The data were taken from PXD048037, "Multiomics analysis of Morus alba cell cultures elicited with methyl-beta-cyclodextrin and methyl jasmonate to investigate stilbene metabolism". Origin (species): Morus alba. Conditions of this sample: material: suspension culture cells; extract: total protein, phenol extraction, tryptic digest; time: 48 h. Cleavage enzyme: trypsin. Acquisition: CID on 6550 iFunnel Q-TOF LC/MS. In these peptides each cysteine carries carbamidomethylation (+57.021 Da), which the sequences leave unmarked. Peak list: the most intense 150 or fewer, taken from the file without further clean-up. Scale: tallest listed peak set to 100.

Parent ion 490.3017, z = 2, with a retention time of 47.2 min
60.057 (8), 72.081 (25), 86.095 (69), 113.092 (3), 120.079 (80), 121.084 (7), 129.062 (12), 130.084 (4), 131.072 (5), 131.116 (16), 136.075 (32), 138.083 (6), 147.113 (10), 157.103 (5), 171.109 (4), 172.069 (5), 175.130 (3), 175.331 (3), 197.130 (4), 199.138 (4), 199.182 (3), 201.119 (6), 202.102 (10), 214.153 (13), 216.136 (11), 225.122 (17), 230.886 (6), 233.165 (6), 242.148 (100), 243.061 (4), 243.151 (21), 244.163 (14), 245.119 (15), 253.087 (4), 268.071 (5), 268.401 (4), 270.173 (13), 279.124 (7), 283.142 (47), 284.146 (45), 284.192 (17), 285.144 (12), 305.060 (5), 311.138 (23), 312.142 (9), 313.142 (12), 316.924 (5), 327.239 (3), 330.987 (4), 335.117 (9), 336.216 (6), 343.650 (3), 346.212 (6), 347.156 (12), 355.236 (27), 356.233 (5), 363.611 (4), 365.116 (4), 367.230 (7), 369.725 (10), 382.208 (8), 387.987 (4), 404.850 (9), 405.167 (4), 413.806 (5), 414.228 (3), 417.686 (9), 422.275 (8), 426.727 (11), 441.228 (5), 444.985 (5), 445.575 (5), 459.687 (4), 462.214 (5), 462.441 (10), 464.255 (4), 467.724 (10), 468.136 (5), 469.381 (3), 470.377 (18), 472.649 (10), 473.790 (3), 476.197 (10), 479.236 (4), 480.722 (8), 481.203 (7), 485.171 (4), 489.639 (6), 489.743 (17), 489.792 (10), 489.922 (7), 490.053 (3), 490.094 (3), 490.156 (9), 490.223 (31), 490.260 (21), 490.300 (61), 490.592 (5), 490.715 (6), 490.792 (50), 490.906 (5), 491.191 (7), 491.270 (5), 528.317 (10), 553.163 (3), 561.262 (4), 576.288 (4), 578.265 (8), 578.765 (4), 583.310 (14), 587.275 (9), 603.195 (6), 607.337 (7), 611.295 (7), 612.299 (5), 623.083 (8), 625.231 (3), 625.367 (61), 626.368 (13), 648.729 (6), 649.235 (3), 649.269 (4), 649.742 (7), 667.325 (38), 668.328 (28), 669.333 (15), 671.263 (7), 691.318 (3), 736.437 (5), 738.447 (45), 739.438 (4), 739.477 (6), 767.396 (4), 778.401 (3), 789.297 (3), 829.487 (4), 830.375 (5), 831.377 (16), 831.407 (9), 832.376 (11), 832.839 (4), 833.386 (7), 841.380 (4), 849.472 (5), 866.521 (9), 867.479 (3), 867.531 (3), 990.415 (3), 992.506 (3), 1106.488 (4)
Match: LQLPVNAPK (very strong, 98%)
Elemental formula: C45H78N12O12
Calculated mass: 978.5862 Da
Explained intensity: 34%
Bond coverage: 6 of 8
Cleavage: one end was not made by the enzyme
Fragment ions: y1 +K 147.113; y2 +P 244.163; y5 +VNA 528.317; y6 +P 625.367; y7 +L 738.447; y7++ 369.725; y8 +Q 866.521; b2 +LQ 242.148; b3 +L 355.236; b7 736.437; y1-NH3 130.084; y8-NH3 849.472; b2-NH3 225.122; a2 214.153; a3 327.239; precursor++ 490.300; int(NAP) 283.142; int(PVNA) 382.208; Imm-V 72.081; Imm-L/I 86.095; b2 isotope 243.151; y6 isotope 626.368; y8 isotope 867.531